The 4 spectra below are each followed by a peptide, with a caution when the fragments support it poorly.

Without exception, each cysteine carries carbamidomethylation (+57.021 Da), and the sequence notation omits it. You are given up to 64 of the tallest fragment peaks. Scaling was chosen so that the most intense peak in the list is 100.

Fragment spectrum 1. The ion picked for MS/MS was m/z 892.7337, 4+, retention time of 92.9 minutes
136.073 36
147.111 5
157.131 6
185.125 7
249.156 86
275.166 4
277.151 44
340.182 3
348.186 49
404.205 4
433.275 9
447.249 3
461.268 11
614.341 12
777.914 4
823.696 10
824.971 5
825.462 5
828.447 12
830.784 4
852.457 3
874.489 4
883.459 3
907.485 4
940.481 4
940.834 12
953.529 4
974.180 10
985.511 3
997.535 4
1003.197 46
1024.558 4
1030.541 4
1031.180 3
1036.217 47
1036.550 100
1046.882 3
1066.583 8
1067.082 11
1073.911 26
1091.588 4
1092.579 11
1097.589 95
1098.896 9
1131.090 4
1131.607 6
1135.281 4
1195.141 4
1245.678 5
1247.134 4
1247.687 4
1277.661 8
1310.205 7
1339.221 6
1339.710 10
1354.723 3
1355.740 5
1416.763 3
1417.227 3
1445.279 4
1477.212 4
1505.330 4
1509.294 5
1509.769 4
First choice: YIAIVSTTVETKEPEKEIRPALELLEPIEQK selected as M+1
Confidence: good, 90%
PTMs: none
Measured neutral mass: 3566.906 Da (M+1 peak)
Annotation: 1036.550 = y27³⁺ 13C; 1097.589 = y29³⁺; 249.156 = a2; 348.186 = b3; 1036.217 = y27³⁺; 1003.197 = y26³⁺; 277.151 = b2; 136.073 = immonium Y; 1073.911 = y28³⁺; 614.341 = y5; 461.268 = b4; 1067.082 = y18²⁺ 13C; 974.180 = y25³⁺; 433.275 = a4; 1066.583 = y18²⁺; 185.125 = int IA; 1310.205 = y22²⁺; 157.131 = int IA-CO; 1245.678 = y21²⁺; 147.111 = y1; 824.971 = y14²⁺; 1135.281 = y30³⁺; 275.166 = y2; 404.205 = y3; 1195.141 = y20²⁺; 830.784 = y21³⁺; 340.182 = int LEP

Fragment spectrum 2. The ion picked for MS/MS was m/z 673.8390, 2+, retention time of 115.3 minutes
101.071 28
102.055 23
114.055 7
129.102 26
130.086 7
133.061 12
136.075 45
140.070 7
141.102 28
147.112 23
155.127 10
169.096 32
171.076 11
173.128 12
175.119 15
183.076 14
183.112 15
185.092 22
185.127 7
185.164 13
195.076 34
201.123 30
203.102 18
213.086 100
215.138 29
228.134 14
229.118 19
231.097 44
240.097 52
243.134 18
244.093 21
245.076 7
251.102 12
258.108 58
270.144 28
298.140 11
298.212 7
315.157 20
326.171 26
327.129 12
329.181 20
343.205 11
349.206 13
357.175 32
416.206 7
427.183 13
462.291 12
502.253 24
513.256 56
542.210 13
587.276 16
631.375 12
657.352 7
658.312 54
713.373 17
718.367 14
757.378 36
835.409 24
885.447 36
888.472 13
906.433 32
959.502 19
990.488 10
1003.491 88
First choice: ETLPAEQ[Deamidated]DLTTK
Confidence: firm, 99%
PTMs: deamidation on Q7
Measured neutral mass: 1345.663 Da
Annotation: 213.086 = b2-H2O; 1003.491 = y9; 231.097 = b2; 906.433 = y8; 129.102 = y1-H2O; 326.171 = b3-H2O; 835.409 = y7; 502.253 = y9²⁺; 102.055 = a1; 147.112 = y1; 203.102 = a2; 542.210 = int PAEQ[Deamidated]D; 349.206 = y3; 427.183 = int PAEQ[Deamidated]; 462.291 = y4; 298.140 = int PAE; 130.086 = y1-NH3

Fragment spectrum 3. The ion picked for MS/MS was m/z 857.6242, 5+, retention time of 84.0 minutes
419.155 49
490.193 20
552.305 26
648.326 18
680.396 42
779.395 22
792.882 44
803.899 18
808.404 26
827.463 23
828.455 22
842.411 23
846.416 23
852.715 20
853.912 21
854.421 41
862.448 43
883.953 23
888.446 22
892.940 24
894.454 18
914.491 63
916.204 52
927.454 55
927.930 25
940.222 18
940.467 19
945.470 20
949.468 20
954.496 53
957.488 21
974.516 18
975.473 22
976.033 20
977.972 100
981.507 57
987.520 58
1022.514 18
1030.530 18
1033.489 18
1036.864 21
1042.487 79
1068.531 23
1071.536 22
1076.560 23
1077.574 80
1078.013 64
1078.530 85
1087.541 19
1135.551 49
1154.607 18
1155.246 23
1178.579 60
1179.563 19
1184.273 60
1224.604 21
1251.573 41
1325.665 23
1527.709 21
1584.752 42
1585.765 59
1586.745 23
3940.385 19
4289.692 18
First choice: YNSQNQSNNQFVLYRITEATKTVGSDTFYSFKYEIK
Confidence: good, 90%
PTMs: none
Measured neutral mass: 4283.085 Da
Annotation: 1077.574 = y8; 914.491 = y7; 1585.765 = y13 13C; 792.882 = y13²⁺; 1584.752 = y13; 680.396 = y5; 552.305 = y4; 892.940 = y15²⁺; 1325.665 = y10; 842.411 = y14²⁺; 827.463 = y6; 1527.709 = y12

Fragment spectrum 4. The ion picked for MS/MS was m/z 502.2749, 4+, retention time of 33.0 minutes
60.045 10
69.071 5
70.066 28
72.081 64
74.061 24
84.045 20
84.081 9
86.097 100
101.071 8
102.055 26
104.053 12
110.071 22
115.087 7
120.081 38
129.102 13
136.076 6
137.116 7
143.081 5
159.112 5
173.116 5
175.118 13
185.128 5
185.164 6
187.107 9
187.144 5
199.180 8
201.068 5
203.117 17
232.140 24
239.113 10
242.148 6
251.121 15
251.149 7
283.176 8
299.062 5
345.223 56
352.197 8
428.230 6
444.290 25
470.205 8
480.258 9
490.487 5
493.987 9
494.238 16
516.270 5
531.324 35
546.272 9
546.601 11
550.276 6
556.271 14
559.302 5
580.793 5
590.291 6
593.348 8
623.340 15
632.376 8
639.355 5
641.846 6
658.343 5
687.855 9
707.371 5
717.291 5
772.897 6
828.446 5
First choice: ITHQIVDRPGQQ[Deamidated]TSVIGR
Confidence: fair, 80%
Close rivals: ITHQIVDRPGQ[Deamidated]QTSVIGR, speculative, 15%
Measured neutral mass: 2005.070 Da
Annotation, taking the likeliest candidate: 86.097 = immonium L/I; 72.081 = immonium V; 345.223 = y3; 531.324 = y5; 70.066 = immonium P; 444.290 = y4; 232.140 = y2; 74.061 = immonium T; 110.071 = immonium H; 84.045 = immonium Q-NH3; 623.340 = b11²⁺; 175.118 = y1; 60.045 = immonium S; 239.113 = int TH; 687.855 = b12²⁺; 187.107 = int SV; 480.258 = b4; 632.376 = y6; 352.197 = b3; 593.348 = b5; 101.071 = immonium Q; 242.148 = int QI; 772.897 = b14-H2O²⁺; 173.116 = y3²⁺; 159.112 = int SV-CO; 707.371 = y13²⁺; 559.302 = b10²⁺; 187.144 = a2

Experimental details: Biological source: Homo sapiens. Enzymatic digestion was performed using trypsin. Fragmented by HCD.